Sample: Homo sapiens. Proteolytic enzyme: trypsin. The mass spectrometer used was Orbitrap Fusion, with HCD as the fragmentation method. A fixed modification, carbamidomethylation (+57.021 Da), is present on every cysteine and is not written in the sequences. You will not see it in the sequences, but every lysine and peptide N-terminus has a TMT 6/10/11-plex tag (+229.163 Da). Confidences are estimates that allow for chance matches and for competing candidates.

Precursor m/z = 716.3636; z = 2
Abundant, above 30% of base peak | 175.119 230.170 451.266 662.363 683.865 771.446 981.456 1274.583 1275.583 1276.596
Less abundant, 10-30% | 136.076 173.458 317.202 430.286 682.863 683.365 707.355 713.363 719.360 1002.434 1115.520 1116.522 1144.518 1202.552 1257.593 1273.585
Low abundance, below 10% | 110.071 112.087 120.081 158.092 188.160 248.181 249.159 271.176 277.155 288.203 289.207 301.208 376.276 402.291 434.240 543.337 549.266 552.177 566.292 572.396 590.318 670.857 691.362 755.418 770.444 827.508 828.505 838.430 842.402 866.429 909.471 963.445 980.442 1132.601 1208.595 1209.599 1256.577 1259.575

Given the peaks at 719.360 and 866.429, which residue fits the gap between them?
Observed difference: 147.069. Matching residue: phenylalanine (F). Residue mass: 147.068.

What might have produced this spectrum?
SICEFDYLR - very strong, 99%

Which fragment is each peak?
b6+ (981.456) | y3+ (451.266) | y1+ (175.119) | tag ion (230.170) | b4+ (719.360) | immonium Y (136.076) | b7+ (1144.518) | b1+ (317.202) | y7+ (1002.434) | a7+ (1116.522) | y5+ (713.363) | y8+ (1115.520) | b2+ (430.286) | parent-H2O++ (707.355) | b8+ (1257.593) | b3+ (590.318) | immonium F (120.081) | b5+ (866.429) | y2-NH3+ (271.176) | a1+ (289.207) | y1-NH3+ (158.092) | a4+ (691.362) | y3-NH3+ (434.240) | y6+ (842.402) | a2+ (402.291) | y2+ (288.203) | internal YL-CO (249.159) | internal YL (277.155) | a5+ (838.430) | b6-H2O+ (963.445) | immonium R-NH3 (112.087) | y4+ (566.292) | internal CEFD (552.177) | y4-NH3+ (549.266)
Further peaks fit a co-eluting peptide: ALELDPNLYR (2+, m/z 716.90): b3+ (543.337) | y5+ (662.363) | b5+ (771.446) | y9+ (1132.601)